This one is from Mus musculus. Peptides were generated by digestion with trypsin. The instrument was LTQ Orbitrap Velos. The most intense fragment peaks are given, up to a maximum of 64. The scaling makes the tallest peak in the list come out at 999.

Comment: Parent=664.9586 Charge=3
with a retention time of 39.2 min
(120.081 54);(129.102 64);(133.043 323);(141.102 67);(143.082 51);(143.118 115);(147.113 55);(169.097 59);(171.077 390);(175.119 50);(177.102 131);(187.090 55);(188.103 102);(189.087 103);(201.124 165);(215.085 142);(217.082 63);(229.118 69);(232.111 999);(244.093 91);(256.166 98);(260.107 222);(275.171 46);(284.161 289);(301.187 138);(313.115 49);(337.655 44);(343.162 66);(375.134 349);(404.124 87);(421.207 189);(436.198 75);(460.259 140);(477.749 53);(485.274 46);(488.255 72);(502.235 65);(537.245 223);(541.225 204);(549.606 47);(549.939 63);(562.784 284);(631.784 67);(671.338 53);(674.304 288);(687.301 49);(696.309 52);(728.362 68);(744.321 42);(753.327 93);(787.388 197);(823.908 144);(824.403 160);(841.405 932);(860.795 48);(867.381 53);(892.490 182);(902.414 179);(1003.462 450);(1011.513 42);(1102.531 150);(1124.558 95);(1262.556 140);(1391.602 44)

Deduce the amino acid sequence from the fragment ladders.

At charge 3+, a precursor m/z of 664.9586 gives a neutral mass of 1991.854 Da.

Reading the y ions from the C-terminus, with water plus a proton (19.018) as the start:
y1 175.119: +156.101 = R
y3 436.198: +261.079 = a gap consistent with C(+57.02) + T, or M(+15.99) + N
y4 537.245: +101.047 = T
y5 674.304: +137.059 = H
y6 787.388: +113.084 = L/I
y7 902.414: +115.026 = D
y8 1003.462: +101.048 = T
y9 1102.531: +99.069 = V
y10 1262.556: +160.025 = C(+57.02)
y11 1391.602: +129.046 = E
Remainder from the last y ion to MH+: 601.26 = a gap that this step does not resolve

b series, read from the N-terminus, starting from a proton (1.007):
b2 260.107: +259.100 = a gap consistent with C(+57.02) + V, or M + Q
b3 375.134: +115.027 = D

Between the cleavages of b 375.134 and y 1391.602, by the precursor mass: 227.13 = a gap consistent with A + R, or L/I + N, or Q + V

What the steps support is <gap 259.100>D<gap 227.13>EC[+57.0215]VTDLHT<gap 261.079>R; they leave the rest open. Any L could be I.

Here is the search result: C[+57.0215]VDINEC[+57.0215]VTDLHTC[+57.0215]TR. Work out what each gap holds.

C[+57.0215]V weighs 259.099, for the gap of 259.100.
IN weighs 227.127, for the gap of 227.13.
C[+57.0215]T weighs 261.078, for the gap of 261.079.
Total: 1991.850 Da calculated, 1991.854 Da from the precursor.

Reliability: 99%
Ions assigned:
133.043 a1
175.119 y1
189.087 internal-TD-28
201.124 internal-VT
217.082 internal-TD
229.118 internal-DI
232.111 a2
244.093 internal-NE
260.107 b2
337.655 y5^2
343.162 internal-DIN
375.134 b3
404.124 internal-NEC[+57.0215]
436.198 y3
502.235 y8^2
537.245 y4
631.784 y10^2
674.304 y5
687.301 y11-18^2
696.309 y11^2
744.321 y12-18^2
753.327 y12^2
787.388 y6
867.381 y14^2
902.414 y7
1003.462 y8
1102.531 y9
1262.556 y10
1391.602 y11